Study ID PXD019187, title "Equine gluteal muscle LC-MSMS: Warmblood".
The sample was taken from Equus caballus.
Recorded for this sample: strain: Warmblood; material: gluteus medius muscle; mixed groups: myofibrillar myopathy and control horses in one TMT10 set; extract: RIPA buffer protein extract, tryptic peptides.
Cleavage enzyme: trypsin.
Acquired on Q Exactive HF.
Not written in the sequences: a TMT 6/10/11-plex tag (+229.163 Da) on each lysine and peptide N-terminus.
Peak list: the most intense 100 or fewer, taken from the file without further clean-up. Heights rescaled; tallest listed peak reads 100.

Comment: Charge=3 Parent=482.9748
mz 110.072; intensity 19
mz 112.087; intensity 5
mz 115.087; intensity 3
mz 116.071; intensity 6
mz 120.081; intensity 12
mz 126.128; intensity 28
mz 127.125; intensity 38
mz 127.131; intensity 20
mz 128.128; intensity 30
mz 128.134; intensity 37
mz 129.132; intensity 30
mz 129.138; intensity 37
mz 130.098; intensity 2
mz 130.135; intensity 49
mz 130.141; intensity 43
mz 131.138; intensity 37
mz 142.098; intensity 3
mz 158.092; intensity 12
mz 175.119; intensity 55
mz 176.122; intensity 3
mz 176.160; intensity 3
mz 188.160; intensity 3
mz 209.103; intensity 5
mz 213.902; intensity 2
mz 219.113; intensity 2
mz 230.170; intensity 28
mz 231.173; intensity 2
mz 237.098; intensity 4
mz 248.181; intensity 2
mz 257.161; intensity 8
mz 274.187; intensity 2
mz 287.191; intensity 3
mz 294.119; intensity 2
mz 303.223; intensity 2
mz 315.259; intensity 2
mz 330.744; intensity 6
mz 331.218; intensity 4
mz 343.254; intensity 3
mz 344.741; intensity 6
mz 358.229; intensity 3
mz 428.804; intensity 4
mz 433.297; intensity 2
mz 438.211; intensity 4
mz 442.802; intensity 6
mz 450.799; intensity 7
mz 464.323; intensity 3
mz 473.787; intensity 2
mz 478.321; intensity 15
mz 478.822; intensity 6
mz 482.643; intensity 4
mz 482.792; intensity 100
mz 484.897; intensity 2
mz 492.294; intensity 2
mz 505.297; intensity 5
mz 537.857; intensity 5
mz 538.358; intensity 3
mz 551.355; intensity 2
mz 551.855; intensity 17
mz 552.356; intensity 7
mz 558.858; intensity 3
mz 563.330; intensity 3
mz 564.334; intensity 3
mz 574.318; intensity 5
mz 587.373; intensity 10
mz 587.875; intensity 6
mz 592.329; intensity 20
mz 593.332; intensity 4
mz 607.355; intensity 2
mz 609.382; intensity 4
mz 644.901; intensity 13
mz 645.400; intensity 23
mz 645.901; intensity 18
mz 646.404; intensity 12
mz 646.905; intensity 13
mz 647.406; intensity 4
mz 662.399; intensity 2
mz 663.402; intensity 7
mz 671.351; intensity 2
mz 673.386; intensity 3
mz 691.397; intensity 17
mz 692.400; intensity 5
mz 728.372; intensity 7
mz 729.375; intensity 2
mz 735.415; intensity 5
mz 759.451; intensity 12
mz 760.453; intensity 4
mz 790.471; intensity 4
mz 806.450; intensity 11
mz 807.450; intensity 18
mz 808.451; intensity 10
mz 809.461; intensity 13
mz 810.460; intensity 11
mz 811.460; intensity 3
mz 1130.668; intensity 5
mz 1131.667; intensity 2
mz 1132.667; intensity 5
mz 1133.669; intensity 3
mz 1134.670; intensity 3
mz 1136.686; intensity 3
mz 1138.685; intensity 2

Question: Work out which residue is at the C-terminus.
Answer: Arginine, written R.

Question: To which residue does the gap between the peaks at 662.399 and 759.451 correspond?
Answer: The observed gap, 97.052, agrees with the residue mass of proline (P), 97.053.

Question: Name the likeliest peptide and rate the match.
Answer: TKPVAFAVR
Reliability: confident

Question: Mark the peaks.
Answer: immonium R-NH3 112.087, immonium F 120.081, reporter 126.128, reporter 127.125, reporter 127.131, reporter 128.128, reporter 128.134, reporter 129.132, reporter 129.138, reporter 130.135, reporter 130.141, reporter 131.138, y1-NH3 158.092, y1 175.119, y1+i 176.122, intact tag 230.170, intact tag+i 231.173, y2-NH3 257.161, y2 274.187, a1 303.223, b1 331.218, b2^2 344.741, b4^2 442.802, b5^2 478.321, b5^2+i 478.822, y4 492.294, b6^2 551.855, b6^2+i 552.356, y8^2 558.858, y5 563.330, b7^2 587.373, b7^2+i 587.875, y6 662.399, y7 759.451, y7+i 760.453

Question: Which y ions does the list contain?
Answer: y1, y2, y4, y5, y6, y7 and y8.

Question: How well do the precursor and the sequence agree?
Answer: A theoretical m/z of 482.9781 puts the error at -6.8 ppm.

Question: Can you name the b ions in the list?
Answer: b1, b2, b4, b5, b6 and b7.

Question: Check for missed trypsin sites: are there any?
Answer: No missed cleavages.